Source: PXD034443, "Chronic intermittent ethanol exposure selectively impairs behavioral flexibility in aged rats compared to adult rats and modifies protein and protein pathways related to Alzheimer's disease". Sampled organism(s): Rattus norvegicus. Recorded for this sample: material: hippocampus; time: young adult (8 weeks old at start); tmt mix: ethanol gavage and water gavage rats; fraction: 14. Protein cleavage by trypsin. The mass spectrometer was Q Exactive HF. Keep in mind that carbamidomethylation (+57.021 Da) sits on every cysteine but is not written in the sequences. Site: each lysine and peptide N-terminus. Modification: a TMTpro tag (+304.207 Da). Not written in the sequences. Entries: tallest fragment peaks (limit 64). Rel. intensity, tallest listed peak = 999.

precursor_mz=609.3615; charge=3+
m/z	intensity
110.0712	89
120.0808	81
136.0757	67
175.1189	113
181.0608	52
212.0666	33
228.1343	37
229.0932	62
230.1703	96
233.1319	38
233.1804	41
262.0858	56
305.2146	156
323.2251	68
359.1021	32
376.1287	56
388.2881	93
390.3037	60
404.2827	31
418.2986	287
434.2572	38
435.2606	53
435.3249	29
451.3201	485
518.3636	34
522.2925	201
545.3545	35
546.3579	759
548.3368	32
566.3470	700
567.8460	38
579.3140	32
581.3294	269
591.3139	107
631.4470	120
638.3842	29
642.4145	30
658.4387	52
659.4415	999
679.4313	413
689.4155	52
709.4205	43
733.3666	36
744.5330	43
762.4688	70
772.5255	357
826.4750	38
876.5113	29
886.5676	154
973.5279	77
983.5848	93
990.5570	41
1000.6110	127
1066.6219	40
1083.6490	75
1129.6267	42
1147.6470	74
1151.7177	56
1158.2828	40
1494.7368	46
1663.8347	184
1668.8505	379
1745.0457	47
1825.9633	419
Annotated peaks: [(451.3201, "y1 +K"), (566.3470, "y2 +D"), (679.4313, "y3 +L"), (418.2986, "b1 +I"), (546.3579, "b2 +Q"), (659.4415, "b3 +L"), (772.5255, "b4 +I"), (886.5676, "b5 +N"), (1000.6110, "b6 +N"), (1147.6470, "b7 +M[Oxidation]"), (548.3368, "y2-H2O"), (762.4688, "y4-CH4SO"), (876.5113, "y5-CH4SO"), (990.5570, "y6-CH4SO"), (642.4145, "b3-NH3"), (983.5848, "b6-NH3"), (1083.6490, "b7-CH4SO"), (1129.6267, "b7-H2O"), (390.3037, "a1"), (518.3636, "a2"), (631.4470, "a3"), (744.5330, "a4"), (228.1343, "internal-IN"), (229.0932, "internal-NN"), (262.0858, "internal-NM[Oxidation]"), (376.1287, "internal-NNM[Oxidation]"), (305.2146, "cleaved tag")]
Assignment: IQLINNM[Oxidation]LDK (confidence 99%)
Chemical formula: C68[13C]14H142N16[15N]4O23S | Theoretical neutral mass: 1825.0629 Da | Precursor mass error: -0.1 ppm | Explained intensity: 63% | Protein match: Phosphoglycerate kinase 1 (Pgk1, P16617) | Neutral mass: 1825.063 Da